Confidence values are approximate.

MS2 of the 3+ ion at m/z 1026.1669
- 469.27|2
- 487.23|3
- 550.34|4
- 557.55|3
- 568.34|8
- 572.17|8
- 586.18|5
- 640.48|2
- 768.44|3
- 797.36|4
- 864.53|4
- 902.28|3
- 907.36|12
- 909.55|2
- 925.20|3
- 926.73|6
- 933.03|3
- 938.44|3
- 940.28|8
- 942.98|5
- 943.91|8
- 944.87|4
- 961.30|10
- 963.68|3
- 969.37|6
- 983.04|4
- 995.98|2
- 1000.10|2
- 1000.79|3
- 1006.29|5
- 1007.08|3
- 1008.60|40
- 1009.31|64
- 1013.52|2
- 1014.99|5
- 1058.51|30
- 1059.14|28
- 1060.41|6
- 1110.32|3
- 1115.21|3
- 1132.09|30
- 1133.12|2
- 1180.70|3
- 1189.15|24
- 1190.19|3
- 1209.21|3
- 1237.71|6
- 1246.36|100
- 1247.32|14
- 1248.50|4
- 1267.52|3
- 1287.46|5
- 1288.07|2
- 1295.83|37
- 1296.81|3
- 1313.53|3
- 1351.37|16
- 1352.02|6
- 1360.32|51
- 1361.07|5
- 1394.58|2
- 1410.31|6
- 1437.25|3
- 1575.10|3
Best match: (+42.01)-ESVEVNNFVPEYLTFDAEKLEGTFTR 30%
Observed mass: 3075.479 Da
Identified fragments:
- 469.27: b4-H2O
- 487.23: b4
- 568.34: b5-H2O
- 586.18: b5
- 797.36: b7-NH3
- 907.36: y23+++
- 961.30: b8
- 1009.31: y17++
- 1058.51: y18++
- 1060.41: b9
- 1132.09: y19++
- 1189.15: y20++
- 1246.36: y21++
- 1295.83: y22++
- 1351.37: y23-H2O++
- 1360.32: y23++

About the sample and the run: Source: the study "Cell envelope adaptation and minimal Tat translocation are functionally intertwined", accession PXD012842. The material is from Bacillus subtilis subsp. subtilis. The protein sample was treated with trypsin for digestion. How were the spectra acquired? On LTQ Orbitrap, using CID. Fragment masses are of low resolution, good to about 0.5 m/z.